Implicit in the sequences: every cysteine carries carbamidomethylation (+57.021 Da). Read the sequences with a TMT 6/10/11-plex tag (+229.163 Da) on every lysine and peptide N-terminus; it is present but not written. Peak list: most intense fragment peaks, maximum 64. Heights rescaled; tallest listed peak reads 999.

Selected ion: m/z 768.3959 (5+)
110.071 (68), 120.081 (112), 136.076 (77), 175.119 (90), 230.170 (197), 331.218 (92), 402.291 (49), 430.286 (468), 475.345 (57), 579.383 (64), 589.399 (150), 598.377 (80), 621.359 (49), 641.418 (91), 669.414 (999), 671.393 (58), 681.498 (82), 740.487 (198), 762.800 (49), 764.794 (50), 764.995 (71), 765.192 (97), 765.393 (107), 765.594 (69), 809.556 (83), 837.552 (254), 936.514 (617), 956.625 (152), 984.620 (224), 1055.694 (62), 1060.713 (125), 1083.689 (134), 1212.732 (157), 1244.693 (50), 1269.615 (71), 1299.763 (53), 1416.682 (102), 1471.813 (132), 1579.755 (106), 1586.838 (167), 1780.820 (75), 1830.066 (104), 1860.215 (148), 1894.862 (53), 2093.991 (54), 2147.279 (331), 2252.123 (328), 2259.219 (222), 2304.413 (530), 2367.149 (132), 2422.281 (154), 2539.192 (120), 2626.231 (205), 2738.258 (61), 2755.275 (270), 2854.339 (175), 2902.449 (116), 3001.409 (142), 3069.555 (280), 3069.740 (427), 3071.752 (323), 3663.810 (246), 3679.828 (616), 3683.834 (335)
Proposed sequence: RPIIQFVESGDDKNSNYFSMDSMEGKR - 99%
Mods: only the fixed ones
Formula: C158[13C]12H268N41[15N]3O52S2
Mass error: -0.1 ppm
Explained intensity: 48%
Cleavages seen: 15 of 26
Protein: Tripartite motif-containing protein 29 (TRIM29, Q14134)
Taxon: Homo sapiens
Neutral mass: 3836.943 Da
Residues the ladder does not order: R1-Q5, G10-D11, S15-N16, S19-D21, S22-E24, G25-K26
Assigned peaks:
y1 +R: 175.12
y3 +GK: 589.40
y6 +SME: 936.51
y9 +SMD: 1269.62
y10 +F: 1416.68
y11 +Y: 1579.76
y13 +SN: 1780.82
y14 +N: 1894.86
y15 +K: 2252.12
y16 +D: 2367.15
y18 +GD: 2539.19
y19 +S: 2626.23
y20 +E: 2755.28
y21 +V: 2854.34
y22 +F: 3001.41
b5: 837.55
b6 +F: 984.62
b7 +V: 1083.69
b8 +E: 1212.73
b9 +S: 1299.76
b11 +GD: 1471.81
b12 +D: 1586.84
b16: 2259.22
b17 +Y: 2422.28
b21: 2902.45
y20-NH3: 2738.26
b3-NH3: 579.38
a5: 809.56
a6: 956.63
a7: 1055.69
parent-H2O 5+: 764.79
parent-NH3 5+: 765.00
imm F: 120.08
imm Y: 136.08
cleaved tag: 230.17
parent-NH3 5+ isotope: 765.19
parent-NH3 5+ 2nd isotope: 765.39
parent-NH3 5+ 3rd isotope: 765.59

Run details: organism=Homo sapiens. Recorded for this sample: material: esophageal biopsy; multiplexed: Barrett's esophagus, paired adjacent normal and non-Barrett's control biopsies. Digested with trypsin. Source instrument: Q Exactive HF-X. Fragment peaks have been charge-reduced to 1+ wherever their charge could be determined.